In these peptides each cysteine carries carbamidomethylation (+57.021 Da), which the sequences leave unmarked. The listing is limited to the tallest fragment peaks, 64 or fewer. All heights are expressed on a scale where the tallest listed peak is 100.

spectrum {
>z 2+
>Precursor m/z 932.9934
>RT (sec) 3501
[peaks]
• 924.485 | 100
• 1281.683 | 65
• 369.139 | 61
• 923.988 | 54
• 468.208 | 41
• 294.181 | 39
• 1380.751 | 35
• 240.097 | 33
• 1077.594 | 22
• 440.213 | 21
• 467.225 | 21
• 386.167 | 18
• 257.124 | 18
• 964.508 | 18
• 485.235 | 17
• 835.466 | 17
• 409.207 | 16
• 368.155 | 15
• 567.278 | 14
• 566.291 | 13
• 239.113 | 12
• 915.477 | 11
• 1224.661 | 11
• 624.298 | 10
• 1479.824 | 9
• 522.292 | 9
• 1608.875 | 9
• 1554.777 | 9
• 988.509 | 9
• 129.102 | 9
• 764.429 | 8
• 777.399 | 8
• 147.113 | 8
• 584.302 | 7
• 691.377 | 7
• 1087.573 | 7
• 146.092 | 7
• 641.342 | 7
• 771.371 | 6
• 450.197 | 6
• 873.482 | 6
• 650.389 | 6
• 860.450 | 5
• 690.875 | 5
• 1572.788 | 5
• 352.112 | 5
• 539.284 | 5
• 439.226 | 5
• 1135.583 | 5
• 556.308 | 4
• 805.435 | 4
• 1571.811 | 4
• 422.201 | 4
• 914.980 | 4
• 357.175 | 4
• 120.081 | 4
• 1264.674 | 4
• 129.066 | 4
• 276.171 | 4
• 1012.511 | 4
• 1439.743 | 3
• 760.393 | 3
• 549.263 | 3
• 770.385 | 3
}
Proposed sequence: QQEVVGFLEANKIDFK
Match probability: 99%
Organism: Homo sapiens; Residues whose order the peaks leave open: none
Annotation: y1 at 147.113; y2 at 294.181; y3 at 409.207; y4 at 522.292; y5 at 650.389; y6 at 764.429; y7 at 835.466; y8 at 964.508; y9 at 1077.594; y10 at 1224.661; y11 at 1281.683; y11^2 at 641.342; y12 at 1380.751; y12^2 at 690.875; y13 at 1479.824; y14 at 1608.875; b2 at 257.124; b3 at 386.167; b4 at 485.235; b5 at 584.302; b14 at 1571.811; y1-H2O at 129.102; y2-H2O at 276.171; y15-NH3^2 at 860.450; b2-H2O at 239.113; b2-NH3 at 240.097; b3-H2O at 368.155; b3-NH3 at 369.139; b4-H2O at 467.225; b4-NH3 at 468.208; b5-H2O at 566.291; b5-NH3 at 567.278; b6-NH3 at 624.298; b7-H2O at 770.385; b7-NH3 at 771.371; b9-H2O at 1012.511; b13-NH3 at 1439.743; b14-NH3 at 1554.777; b14-H2O^2 at 777.399; a5 at 556.308; precursor-H2O^2 at 923.988; precursor-NH3^2 at 924.485; int. QEV at 357.175; Imm-F at 120.081; y12^2 M+1 at 691.377

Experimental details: Species sampled: Homo sapiens. The proteins were cleaved with trypsin. The experiment used HCD for fragmentation.